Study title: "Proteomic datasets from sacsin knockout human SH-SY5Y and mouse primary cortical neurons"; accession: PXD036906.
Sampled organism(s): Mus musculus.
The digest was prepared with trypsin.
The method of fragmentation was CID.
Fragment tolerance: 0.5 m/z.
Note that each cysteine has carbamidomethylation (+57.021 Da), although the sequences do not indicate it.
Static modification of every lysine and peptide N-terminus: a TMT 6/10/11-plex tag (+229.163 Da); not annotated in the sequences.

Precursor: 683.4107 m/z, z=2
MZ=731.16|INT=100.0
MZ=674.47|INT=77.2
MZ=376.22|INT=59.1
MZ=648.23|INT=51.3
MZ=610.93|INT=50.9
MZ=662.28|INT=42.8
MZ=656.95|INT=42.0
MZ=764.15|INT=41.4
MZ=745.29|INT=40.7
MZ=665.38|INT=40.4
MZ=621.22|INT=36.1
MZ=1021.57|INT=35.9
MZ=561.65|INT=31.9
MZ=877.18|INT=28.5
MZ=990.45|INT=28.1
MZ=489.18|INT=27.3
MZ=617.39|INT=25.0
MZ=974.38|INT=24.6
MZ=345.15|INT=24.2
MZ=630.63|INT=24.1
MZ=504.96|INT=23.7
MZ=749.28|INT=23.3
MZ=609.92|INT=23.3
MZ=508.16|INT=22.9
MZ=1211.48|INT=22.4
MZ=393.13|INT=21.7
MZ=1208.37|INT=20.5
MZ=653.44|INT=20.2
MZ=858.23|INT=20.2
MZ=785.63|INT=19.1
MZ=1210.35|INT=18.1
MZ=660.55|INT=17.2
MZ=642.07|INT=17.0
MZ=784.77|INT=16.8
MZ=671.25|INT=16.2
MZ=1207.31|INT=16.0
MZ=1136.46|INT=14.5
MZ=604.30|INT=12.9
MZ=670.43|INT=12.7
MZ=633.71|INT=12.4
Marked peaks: 376.22 [y1], 489.18 [y2], 617.39 [y3], 745.29 [y4], 1021.57 [y6], 345.15 [b1], 508.16 [b2], 621.22 [b3], 749.28 [b4], 990.45 [b6], 674.47 [precursor-H2O²⁺]
Proposed sequence: DYIQQLK (confidence 0.99)
Modified residues: only the fixed ones
Elemental formula: C57[13C]8H106N12[15N]2O17
Precursor mass error: -0.1 ppm
Cleavages seen: 6 of 6
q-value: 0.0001
Taxon: Mus musculus
Precursor neutral mass: 1364.807 Da
Stretches of unproven order: none